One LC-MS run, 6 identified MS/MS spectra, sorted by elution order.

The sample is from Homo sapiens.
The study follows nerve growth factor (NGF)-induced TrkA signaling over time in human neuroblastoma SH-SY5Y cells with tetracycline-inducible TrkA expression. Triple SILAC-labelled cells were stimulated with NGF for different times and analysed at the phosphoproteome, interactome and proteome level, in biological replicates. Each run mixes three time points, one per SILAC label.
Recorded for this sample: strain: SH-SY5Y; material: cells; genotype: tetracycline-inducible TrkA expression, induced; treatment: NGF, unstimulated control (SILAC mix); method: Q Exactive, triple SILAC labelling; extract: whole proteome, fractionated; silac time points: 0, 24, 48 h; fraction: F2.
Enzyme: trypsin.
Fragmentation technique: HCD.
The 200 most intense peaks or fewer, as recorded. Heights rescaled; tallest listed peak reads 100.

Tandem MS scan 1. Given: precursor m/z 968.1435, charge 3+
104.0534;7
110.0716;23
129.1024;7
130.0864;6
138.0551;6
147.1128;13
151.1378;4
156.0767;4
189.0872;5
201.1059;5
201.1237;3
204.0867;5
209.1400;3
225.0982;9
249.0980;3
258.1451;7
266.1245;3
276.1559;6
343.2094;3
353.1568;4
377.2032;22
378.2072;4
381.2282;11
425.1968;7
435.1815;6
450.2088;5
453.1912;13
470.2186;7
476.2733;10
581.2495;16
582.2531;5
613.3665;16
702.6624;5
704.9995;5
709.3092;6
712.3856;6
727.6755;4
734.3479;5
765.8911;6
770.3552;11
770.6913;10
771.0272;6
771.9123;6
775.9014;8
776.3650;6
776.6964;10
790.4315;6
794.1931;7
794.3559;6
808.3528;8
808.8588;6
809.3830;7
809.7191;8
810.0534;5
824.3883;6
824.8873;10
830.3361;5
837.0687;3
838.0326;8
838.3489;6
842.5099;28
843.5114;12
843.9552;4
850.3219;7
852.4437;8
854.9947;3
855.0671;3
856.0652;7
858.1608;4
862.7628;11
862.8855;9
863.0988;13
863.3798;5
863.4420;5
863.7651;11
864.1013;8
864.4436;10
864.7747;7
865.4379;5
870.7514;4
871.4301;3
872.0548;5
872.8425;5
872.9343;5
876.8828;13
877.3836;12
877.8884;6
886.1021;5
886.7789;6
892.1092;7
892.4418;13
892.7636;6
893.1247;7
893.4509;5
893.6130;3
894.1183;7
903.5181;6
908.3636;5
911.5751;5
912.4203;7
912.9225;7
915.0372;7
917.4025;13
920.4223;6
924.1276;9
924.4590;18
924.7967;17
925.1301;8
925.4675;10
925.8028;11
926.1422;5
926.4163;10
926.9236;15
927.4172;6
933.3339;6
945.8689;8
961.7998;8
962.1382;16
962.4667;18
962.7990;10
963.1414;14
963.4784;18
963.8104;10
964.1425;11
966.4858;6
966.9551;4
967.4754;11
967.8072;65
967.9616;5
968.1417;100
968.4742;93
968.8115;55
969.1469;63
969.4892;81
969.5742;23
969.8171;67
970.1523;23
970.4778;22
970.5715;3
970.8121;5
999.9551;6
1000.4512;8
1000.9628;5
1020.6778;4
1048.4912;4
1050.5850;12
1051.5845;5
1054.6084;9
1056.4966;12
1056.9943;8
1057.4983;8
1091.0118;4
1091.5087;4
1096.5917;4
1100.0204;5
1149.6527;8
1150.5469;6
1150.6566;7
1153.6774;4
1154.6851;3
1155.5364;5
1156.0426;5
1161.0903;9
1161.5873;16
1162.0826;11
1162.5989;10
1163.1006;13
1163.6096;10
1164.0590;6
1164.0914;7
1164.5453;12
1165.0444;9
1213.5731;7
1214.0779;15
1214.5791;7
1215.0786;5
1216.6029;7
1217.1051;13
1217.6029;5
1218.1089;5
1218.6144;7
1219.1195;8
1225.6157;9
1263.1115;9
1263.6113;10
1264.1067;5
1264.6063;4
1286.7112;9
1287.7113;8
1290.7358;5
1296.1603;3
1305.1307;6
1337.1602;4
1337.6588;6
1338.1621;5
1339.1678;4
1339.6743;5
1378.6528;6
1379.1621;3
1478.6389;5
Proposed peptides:
* MPSHQGAEQQQQQHHVFISQVVTEK via the M+1 peak, probability 0.90
Theoretical neutral mass: 2900.3988 Da
Cleavages seen: 18 of 24
Source protein: Protein transport protein Sec31A (SEC31A, O94979)
Neutral mass: 2901.409 Da (M+1 peak)
Assigned peaks: [(968.1417, "p(3+) iso1"), (968.4742, "p(3+) iso2"), (967.8072, "p(3+)"), (968.8115, "p(3+) iso3"), (110.0716, "H immonium"), (377.2032, "y3"), (924.4590, "y24(3+) iso1"), (962.4667, "p-NH3(3+) iso1"), (924.7967, "y24(3+) iso2"), (1161.5873, "y20(2+) iso1"), (581.2495, "b5"), (962.1382, "p-NH3(3+)"), (1214.0779, "b21(2+) iso1"), (926.9236, "b16(2+) iso1"), (963.1414, "p-NH3(3+) iso3"), (876.8828, "b15(2+)"), (1217.1051, "y21-NH3(2+) iso1"), (453.1912, "b4"), (863.0988, "y22(3+) iso1"), (147.1128, "y1"), (877.3836, "b15(2+) iso1"), (1050.5850, "y9"), (1056.4966, "b18(2+)"), (1162.0826, "y20(2+) iso2"), (862.7628, "y22(3+)"), (1263.6113, "b22(2+) iso1"), (962.7990, "p-NH3(3+) iso2"), (476.2733, "y4"), (926.4163, "b16(2+)"), (1161.0903, "y20(2+)"), (924.1276, "y24(3+)"), (1286.7112, "y11"), (1263.1115, "b22(2+)"), (925.1301, "y24(3+) iso3"), (1000.4512, "b17(2+) iso1"), (1056.9943, "b18(2+) iso1"), (808.3528, "b14(2+)"), (961.7998, "p-H2O(3+)"), (1057.4983, "b18(2+) iso2"), (1287.7113, "y11 iso1"), (1149.6527, "y10"), (1214.5791, "b21(2+) iso2"), (258.1451, "y2-H2O"), (1216.6029, "y21-NH3(2+)"), (1150.6566, "y10 iso1"), (1213.5731, "b21(2+)"), (104.0534, "M immonium"), (129.1024, "y1-H2O"), (425.1968, "a4"), (709.3092, "b7"), (276.1559, "y2"), (903.5181, "y8"), (999.9551, "b17(2+)"), (130.0864, "y1-NH3"), (877.8884, "b15(2+) iso2"), (808.8588, "b14(2+) iso1"), (712.3856, "y12(2+)"), (927.4172, "b16(2+) iso2"), (790.4315, "y7"), (1337.6588, "y23(2+) iso1"), (838.3489, "b8"), (435.1815, "b4-H2O"), (1305.1307, "b23-NH3(2+)"), (1051.5845, "y9 iso1"), (1217.6029, "y21-NH3(2+) iso2"), (1264.1067, "b22(2+) iso2"), (1478.6389, "b13"), (1338.1621, "y23(2+) iso2"), (1155.5364, "b20-NH3(2+)"), (1100.0204, "b19(2+)"), (1218.1089, "y21-NH3(2+) iso3"), (201.1059, "a2"), (582.2531, "b5 iso1"), (1156.0426, "b20-NH3(2+) iso1"), (1215.0786, "b21(2+) iso3"), (450.2088, "int(PSHQ)"), (378.2072, "y3 iso1"), (353.1568, "int(SHQ)"), (1264.6063, "b22(2+) iso3"), (1091.5087, "b19-H2O(2+) iso1"), (1091.0118, "b19-H2O(2+)"), (1337.1602, "y23(2+)")]

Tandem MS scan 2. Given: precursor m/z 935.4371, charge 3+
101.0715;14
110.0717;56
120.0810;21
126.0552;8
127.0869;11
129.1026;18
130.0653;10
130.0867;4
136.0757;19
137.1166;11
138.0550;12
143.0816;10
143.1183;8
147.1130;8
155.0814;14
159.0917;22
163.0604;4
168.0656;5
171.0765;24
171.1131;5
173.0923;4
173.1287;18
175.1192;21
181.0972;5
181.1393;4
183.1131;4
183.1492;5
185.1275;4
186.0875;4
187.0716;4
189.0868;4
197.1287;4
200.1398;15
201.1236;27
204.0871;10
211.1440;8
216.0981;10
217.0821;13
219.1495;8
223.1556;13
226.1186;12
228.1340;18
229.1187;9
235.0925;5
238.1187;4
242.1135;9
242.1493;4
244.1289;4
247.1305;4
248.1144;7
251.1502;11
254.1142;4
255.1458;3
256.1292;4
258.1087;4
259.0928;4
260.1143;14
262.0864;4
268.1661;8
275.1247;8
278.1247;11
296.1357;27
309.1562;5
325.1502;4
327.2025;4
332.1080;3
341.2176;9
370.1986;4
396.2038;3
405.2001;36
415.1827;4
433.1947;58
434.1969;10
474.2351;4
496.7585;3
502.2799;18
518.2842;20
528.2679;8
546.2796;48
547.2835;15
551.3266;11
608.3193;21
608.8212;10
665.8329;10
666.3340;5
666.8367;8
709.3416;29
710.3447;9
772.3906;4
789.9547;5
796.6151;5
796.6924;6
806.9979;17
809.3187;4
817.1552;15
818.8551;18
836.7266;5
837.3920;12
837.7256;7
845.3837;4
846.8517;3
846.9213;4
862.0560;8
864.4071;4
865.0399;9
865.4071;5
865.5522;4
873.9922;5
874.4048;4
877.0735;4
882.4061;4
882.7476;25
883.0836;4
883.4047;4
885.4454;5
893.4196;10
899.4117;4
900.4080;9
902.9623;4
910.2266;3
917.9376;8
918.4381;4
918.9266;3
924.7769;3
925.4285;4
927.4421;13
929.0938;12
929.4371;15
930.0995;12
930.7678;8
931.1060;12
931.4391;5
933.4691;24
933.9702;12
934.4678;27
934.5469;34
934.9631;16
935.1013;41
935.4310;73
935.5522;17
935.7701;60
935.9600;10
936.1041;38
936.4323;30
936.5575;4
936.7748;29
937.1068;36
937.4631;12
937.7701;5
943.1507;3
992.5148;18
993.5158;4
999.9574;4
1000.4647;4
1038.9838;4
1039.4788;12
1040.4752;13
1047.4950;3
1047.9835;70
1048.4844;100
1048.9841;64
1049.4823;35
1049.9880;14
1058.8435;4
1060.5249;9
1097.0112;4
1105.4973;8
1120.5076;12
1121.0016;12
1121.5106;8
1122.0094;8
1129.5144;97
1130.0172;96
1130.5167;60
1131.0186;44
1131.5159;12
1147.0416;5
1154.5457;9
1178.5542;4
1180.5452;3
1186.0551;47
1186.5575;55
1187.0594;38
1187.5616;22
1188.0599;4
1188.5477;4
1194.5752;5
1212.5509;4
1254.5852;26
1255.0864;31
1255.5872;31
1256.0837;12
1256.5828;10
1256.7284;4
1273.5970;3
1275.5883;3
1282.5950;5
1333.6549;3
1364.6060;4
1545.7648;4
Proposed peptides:
* ASHHIYPYSSSQDDEEWLRPVMR via the M+1 peak, probability 0.90
Theoretical neutral mass: 2802.2820 Da
Cleavages seen: 9 of 22
Source protein: SWI/SNF complex subunit SMARCC1 (SMARCC1, Q92922)
Neutral mass: 2803.289 Da (M+1 peak)
Assigned peaks: [(1048.4844, "y17(2+) iso1"), (1129.5144, "y18(2+)"), (1130.0172, "y18(2+) iso1"), (935.4310, "p(3+) iso1"), (1047.9835, "y17(2+)"), (1048.9841, "y17(2+) iso2"), (935.7701, "p(3+) iso2"), (1130.5167, "y18(2+) iso2"), (433.1947, "b4"), (110.0717, "H immonium"), (1186.5575, "y19(2+) iso1"), (546.2796, "b5"), (1186.0551, "y19(2+)"), (1131.0186, "y18(2+) iso3"), (935.1013, "p(3+)"), (1187.0594, "y19(2+) iso2"), (936.1041, "p(3+) iso3"), (405.2001, "a4"), (1049.4823, "y17(2+) iso3"), (1255.5872, "y20(2+) iso2"), (1255.0864, "y20(2+) iso1"), (709.3416, "b6"), (296.1357, "b3"), (1254.5852, "y20(2+)"), (159.0917, "W immonium"), (1187.5616, "y19(2+) iso3"), (608.3193, "y9(2+)"), (175.1192, "y1"), (518.2842, "a5"), (136.0757, "Y immonium"), (502.2799, "y4"), (547.2835, "b5 iso1"), (101.0715, "Q immonium"), (223.1556, "int(HI-CO)"), (1256.0837, "y20(2+) iso3"), (1120.5076, "y18-H2O(2+)"), (1039.4788, "y17-H2O(2+) iso1"), (929.0938, "p-H2O(3+)"), (1121.0016, "y18-H2O(2+) iso1"), (251.1502, "int(HI)"), (278.1247, "b3-H2O"), (216.0981, "int(SQ)"), (434.1969, "b4 iso1"), (608.8212, "y9(2+) iso1"), (665.8329, "y10(2+)"), (710.3447, "b6 iso1"), (275.1247, "int(HH)"), (1121.5106, "y18-H2O(2+) iso2"), (528.2679, "b5-H2O"), (1122.0094, "y18-H2O(2+) iso3"), (836.7266, "y20(3+)"), (666.3340, "y10(2+) iso1"), (865.4071, "y14-H2O(2+)"), (1038.9838, "y17-H2O(2+)"), (197.1287, "int(PV)"), (415.1827, "b4-H2O"), (1212.5509, "b11-H2O"), (874.4048, "y14(2+)"), (247.1305, "int(HH-CO)"), (259.0928, "int(EE)")]

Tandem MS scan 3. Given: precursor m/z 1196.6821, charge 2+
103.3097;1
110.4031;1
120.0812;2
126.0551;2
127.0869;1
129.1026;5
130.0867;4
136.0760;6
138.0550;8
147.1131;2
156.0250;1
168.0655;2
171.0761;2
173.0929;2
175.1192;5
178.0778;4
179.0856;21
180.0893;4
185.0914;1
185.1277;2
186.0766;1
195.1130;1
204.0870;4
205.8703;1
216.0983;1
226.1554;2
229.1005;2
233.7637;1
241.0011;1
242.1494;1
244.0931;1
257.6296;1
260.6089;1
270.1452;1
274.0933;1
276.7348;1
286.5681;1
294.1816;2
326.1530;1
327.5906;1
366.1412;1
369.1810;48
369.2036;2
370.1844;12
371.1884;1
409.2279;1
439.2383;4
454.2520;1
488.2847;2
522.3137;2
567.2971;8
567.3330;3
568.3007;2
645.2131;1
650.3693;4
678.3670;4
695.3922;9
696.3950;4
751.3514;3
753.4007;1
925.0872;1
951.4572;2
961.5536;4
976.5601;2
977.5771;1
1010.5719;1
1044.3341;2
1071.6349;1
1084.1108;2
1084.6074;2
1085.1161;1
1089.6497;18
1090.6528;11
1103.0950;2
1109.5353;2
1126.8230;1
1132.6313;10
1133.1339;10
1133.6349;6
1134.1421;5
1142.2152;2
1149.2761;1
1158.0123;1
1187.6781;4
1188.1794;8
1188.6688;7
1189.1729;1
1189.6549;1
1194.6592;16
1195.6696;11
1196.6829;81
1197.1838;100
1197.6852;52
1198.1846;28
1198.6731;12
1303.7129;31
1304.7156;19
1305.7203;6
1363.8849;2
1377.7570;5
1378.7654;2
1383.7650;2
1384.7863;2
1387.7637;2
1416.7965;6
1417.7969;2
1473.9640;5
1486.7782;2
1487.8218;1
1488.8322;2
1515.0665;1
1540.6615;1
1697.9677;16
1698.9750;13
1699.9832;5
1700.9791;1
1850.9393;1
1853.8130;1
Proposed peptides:
* KPPMLQPLALPPGLSVHQALER, probability 0.99
Theoretical neutral mass: 2391.3461 Da
Precursor mass error: +1.5 ppm
Cleavages seen: 11 of 21
Source protein: Phosphoribosylformylglycinamidine synthase (PFAS, O15067)
Neutral mass: 2391.350 Da
Assigned peaks: [(1197.1838, "p(2+) iso1"), (1196.6829, "p(2+)"), (1197.6852, "p(2+) iso2"), (1303.7129, "y12"), (1198.1846, "p(2+) iso3"), (1304.7156, "y12 iso1"), (1089.6497, "b10"), (1697.9677, "y16"), (1698.9750, "y16 iso1"), (1090.6528, "b10 iso1"), (1132.6313, "y21(2+)"), (1133.1339, "y21(2+) iso1"), (695.3922, "b6"), (1188.1794, "p-H2O(2+) iso1"), (567.2971, "int(PPMLQ)"), (1305.7203, "y12 iso2"), (1416.7965, "y13"), (1133.6349, "y21(2+) iso2"), (1699.9832, "y16 iso2"), (175.1192, "y1"), (1134.1421, "y21(2+) iso3"), (961.5536, "y18-NH3(2+)"), (1187.6781, "p-H2O(2+)"), (439.2383, "int(PPML)"), (678.3670, "b6-NH3"), (696.3950, "b6 iso1"), (567.3330, "b5"), (226.1554, "b2"), (976.5601, "b9"), (1084.6074, "y20(2+) iso1"), (1084.1108, "y20(2+)"), (1417.7969, "y13 iso1"), (568.3007, "int(PPMLQ) iso1"), (1488.8322, "y14 iso1"), (488.2847, "y4"), (454.2520, "b4"), (1085.1161, "y20(2+) iso2"), (1071.6349, "b10-H2O"), (1700.9791, "y16 iso3"), (753.4007, "y6"), (1487.8218, "y14"), (326.1530, "int(PPM)")]

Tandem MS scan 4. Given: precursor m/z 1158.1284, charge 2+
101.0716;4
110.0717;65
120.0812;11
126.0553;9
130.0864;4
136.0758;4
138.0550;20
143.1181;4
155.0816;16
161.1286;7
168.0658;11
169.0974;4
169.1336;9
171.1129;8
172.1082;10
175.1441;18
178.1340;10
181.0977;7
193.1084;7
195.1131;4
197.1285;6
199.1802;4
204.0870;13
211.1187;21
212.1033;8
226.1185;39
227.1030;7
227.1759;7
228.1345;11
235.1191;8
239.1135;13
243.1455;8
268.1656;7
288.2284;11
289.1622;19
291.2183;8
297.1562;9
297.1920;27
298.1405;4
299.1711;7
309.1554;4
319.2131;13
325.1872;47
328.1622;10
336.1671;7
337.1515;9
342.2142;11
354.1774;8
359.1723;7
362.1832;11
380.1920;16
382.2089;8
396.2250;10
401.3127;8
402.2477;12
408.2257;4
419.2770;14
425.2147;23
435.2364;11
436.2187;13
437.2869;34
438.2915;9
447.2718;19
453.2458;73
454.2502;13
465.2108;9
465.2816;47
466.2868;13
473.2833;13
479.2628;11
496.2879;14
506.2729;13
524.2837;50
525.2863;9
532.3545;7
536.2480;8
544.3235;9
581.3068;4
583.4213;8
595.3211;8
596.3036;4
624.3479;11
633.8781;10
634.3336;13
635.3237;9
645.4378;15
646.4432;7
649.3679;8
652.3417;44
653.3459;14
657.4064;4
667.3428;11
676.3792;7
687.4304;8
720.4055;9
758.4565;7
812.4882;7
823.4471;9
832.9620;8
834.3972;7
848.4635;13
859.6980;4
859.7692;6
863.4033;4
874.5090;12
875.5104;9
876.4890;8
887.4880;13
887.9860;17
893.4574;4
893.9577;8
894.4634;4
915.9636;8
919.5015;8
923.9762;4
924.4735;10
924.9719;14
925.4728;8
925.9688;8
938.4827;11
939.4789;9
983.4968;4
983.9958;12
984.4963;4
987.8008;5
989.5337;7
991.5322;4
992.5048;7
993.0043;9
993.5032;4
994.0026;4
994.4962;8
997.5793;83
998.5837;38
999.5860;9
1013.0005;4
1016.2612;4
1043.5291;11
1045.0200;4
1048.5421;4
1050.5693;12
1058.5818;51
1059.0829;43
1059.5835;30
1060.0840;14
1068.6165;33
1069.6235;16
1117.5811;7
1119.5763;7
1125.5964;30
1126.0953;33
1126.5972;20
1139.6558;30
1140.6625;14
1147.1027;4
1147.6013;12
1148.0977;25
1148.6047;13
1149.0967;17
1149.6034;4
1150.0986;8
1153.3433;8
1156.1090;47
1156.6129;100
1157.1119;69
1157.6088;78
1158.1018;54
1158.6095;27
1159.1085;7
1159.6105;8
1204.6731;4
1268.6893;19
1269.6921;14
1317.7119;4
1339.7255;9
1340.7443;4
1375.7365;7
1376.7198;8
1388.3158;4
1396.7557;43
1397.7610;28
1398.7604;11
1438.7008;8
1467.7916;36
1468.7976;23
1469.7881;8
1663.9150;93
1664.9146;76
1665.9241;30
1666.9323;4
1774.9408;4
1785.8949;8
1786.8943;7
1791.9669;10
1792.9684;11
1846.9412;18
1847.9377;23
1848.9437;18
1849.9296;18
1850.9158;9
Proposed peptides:
* GAAPGAVQPVAGAEAAPAATLAALGGR, probability 0.99
Theoretical neutral mass: 2314.2393 Da
Precursor mass error: +1.3 ppm
Cleavages seen: 19 of 26
Source protein: Microtubule cross-linking factor 3 (MTCL3, Q5TF21)
Neutral mass: 2314.242 Da
Assigned peaks: [(1663.9150, "y19"), (997.5793, "y11"), (1664.9146, "y19 iso1"), (453.2458, "int(PGAVQ)"), (1058.5818, "y24(2+)"), (524.2837, "b7"), (325.1872, "int(VQP)"), (652.3417, "b8"), (1396.7557, "y16"), (1059.0829, "y24(2+) iso1"), (226.1185, "int(APG)"), (998.5837, "y11 iso1"), (1467.7916, "y17"), (1068.6165, "y12"), (1139.6558, "y13"), (1665.9241, "y19 iso2"), (1059.5835, "y24(2+) iso2"), (1397.7610, "y16 iso1"), (425.2147, "b6"), (1468.7976, "y17 iso1"), (1268.6893, "y14"), (289.1622, "y3"), (887.9860, "y20-H2O(2+) iso1"), (1069.6235, "y12 iso1"), (653.3459, "b8 iso1"), (496.2879, "a7"), (1060.0840, "y24(2+) iso3"), (1269.6921, "y14 iso1"), (1140.6625, "y13 iso1"), (634.3336, "b8-H2O"), (506.2729, "b7-H2O"), (887.4880, "y20-H2O(2+)"), (848.4635, "b10"), (454.2502, "int(PGAVQ) iso1"), (473.2833, "y5"), (402.2477, "y4"), (624.3479, "a8"), (228.1345, "int(GAV)"), (1398.7604, "y16 iso2"), (1792.9684, "y20 iso1"), (1791.9669, "y20"), (396.2250, "int(AVQP)"), (172.1082, "a3"), (297.1562, "b4"), (1339.7255, "y15"), (544.3235, "y6"), (999.5860, "y11 iso2"), (525.2863, "b7 iso1"), (919.5015, "b11"), (354.1774, "b5"), (299.1711, "int(AVQ)"), (268.1656, "int(PVA)"), (758.4565, "y8"), (336.1671, "b5-H2O"), (1666.9323, "y19 iso3"), (101.0716, "a2"), (657.4064, "y7"), (1774.9408, "y20-NH3")]

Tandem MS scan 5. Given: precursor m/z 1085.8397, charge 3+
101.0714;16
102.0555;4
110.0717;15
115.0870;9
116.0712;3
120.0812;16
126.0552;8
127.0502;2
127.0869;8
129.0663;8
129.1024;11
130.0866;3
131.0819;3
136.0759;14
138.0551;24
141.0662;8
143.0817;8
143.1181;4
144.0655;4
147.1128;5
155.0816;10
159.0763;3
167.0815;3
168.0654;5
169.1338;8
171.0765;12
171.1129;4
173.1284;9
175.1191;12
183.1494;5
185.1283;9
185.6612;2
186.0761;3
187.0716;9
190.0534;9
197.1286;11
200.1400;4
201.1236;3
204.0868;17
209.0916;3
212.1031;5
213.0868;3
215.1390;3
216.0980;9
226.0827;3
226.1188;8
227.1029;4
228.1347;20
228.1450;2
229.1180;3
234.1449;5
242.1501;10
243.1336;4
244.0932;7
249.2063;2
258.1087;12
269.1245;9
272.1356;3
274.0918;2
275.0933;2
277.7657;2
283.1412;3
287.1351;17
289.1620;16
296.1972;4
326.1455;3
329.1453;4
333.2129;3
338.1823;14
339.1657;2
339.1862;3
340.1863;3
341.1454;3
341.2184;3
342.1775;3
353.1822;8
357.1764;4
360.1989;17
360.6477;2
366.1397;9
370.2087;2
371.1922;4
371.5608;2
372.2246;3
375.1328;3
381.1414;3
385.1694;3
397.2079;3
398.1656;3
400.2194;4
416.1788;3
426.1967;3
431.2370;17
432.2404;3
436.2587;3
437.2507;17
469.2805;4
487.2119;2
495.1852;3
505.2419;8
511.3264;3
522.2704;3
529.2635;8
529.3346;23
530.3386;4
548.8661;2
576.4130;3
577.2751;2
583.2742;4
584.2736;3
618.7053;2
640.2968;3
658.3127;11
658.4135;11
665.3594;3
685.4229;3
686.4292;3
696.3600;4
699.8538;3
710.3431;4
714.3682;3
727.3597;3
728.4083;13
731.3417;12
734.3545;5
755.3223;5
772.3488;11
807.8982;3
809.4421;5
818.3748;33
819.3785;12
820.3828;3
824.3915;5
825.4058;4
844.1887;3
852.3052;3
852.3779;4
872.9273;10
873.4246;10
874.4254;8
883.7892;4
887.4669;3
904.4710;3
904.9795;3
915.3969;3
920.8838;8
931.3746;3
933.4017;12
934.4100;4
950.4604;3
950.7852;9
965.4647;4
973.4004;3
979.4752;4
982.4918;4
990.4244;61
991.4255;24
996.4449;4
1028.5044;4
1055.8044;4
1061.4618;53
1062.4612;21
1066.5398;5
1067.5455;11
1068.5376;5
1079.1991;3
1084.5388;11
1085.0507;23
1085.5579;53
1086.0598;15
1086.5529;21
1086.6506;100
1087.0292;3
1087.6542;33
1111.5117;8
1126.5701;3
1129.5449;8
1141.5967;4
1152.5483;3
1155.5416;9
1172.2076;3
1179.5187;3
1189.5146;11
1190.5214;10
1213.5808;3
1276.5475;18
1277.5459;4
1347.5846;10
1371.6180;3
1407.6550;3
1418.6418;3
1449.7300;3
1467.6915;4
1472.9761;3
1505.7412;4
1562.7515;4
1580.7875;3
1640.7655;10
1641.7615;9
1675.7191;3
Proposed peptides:
* GTQIEENPLEENILAGEAASQAGDSGNEAANR, probability 0.99
Theoretical neutral mass: 3254.4923 Da
Precursor mass error: +1.5 ppm
Cleavages seen: 22 of 31
Source protein: Ankyrin repeat and IBR domain-containing protein 1 (ANKIB1, Q9P2G1)
Neutral mass: 3254.497 Da
Assigned peaks: [(990.4244, "y10"), (1061.4618, "y11"), (818.3748, "y8"), (991.4255, "y10 iso1"), (1062.4612, "y11 iso1"), (1276.5475, "y13"), (360.1989, "y3"), (287.1351, "b3"), (431.2370, "y4"), (289.1620, "y2"), (101.0714, "Q immonium"), (933.4017, "y9"), (175.1191, "y1"), (819.3785, "y8 iso1"), (731.3417, "y7"), (258.1087, "int(AGE)"), (658.3127, "b6"), (1189.5146, "y12"), (772.3488, "b7"), (1347.5846, "y14"), (242.1501, "int(LAG)"), (1190.5214, "y12 iso1"), (269.1245, "b3-H2O"), (353.1822, "int(QIE-H2O)"), (529.2635, "b5"), (141.0662, "b2-H2O"), (244.0932, "int(AGD)"), (755.3223, "b7-NH3"), (852.3779, "b8-NH3"), (934.4100, "y9 iso1"), (583.2742, "int(PLEEN)"), (696.3600, "int(PLEENI)"), (1277.5459, "y13 iso1"), (400.2194, "b4"), (371.1922, "int(QIE)"), (102.0555, "E immonium"), (1467.6915, "b13"), (357.1764, "int(ENI)"), (982.4918, "b9"), (329.1453, "int(AGEA)"), (965.4647, "b9-NH3"), (372.2246, "a4"), (973.4004, "y10-NH3"), (820.3828, "y8 iso2"), (1675.7191, "y18"), (432.2404, "y4 iso1"), (340.1863, "int(PLE)"), (341.2184, "int(NIL)"), (915.3969, "y9-H2O"), (1418.6418, "y15"), (272.1356, "y2-NH3"), (159.0763, "b2"), (1580.7875, "b14"), (584.2736, "int(PLEEN) iso1"), (341.1454, "int(ENP)"), (640.2968, "b6-H2O"), (131.0819, "a2"), (339.1657, "int(ENI-H2O)")]

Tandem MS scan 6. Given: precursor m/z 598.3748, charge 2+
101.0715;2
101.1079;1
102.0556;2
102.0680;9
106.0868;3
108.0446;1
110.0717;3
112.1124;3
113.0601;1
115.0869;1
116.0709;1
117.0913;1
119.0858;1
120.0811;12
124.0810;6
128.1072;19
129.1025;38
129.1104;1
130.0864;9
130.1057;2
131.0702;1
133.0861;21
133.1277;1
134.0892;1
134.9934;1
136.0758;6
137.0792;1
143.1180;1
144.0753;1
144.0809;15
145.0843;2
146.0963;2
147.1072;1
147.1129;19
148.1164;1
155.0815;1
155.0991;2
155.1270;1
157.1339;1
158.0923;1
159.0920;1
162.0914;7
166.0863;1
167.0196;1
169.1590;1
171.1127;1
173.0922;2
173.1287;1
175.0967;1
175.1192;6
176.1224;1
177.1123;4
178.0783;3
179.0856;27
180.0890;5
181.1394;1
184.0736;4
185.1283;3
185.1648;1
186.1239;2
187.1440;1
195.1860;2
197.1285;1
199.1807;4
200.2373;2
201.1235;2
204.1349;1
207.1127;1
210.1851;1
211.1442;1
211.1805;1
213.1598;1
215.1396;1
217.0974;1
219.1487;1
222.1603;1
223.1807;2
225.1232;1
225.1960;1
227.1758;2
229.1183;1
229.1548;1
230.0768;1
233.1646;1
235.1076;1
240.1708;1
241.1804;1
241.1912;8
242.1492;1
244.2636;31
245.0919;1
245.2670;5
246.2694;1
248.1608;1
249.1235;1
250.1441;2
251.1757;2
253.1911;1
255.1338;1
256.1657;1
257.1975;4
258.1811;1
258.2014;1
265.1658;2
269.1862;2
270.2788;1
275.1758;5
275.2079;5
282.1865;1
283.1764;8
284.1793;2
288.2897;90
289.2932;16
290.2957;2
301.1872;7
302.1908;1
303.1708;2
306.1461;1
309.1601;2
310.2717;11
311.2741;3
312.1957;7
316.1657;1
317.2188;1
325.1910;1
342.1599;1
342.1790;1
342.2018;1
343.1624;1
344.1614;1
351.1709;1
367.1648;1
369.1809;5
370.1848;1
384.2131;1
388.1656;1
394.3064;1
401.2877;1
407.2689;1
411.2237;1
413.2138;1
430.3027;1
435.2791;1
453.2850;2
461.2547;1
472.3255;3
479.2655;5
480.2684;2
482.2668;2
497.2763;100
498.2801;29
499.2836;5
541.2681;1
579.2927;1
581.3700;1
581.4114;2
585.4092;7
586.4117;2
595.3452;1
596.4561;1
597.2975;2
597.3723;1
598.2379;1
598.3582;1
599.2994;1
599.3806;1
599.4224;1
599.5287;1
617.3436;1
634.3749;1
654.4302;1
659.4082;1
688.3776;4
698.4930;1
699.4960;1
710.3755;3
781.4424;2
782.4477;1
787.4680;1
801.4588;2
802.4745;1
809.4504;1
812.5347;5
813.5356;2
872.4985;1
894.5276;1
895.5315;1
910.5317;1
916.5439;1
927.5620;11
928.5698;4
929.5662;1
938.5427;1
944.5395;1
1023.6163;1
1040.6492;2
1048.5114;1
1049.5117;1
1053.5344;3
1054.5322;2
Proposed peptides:
* [Acetyl]-LLDNLLALIR, probability 0.90
Theoretical neutral mass: 1194.7336 Da
Precursor mass error: +1.2 ppm
Cleavages seen: 8 of 9
Source protein: Exportin-5 (XPO5, Q9HAV4)
Neutral mass: 1194.735 Da
Assigned peaks: [(128.1072, "a1"), (927.5620, "y8"), (241.1912, "a2"), (585.4092, "y5"), (175.1192, "y1"), (812.5347, "y7"), (928.5698, "y8 iso1"), (472.3255, "y4"), (1040.6492, "y9"), (269.1862, "b2"), (586.4117, "y5 iso1"), (813.5356, "y7 iso1"), (251.1757, "b2-H2O"), (698.4930, "y6"), (929.5662, "y8 iso2"), (129.1104, "a1 iso1"), (401.2877, "y3"), (384.2131, "b3"), (158.0923, "y1-NH3"), (910.5317, "y8-NH3"), (1023.6163, "y9-NH3"), (699.4960, "y6 iso1"), (176.1224, "y1 iso1")]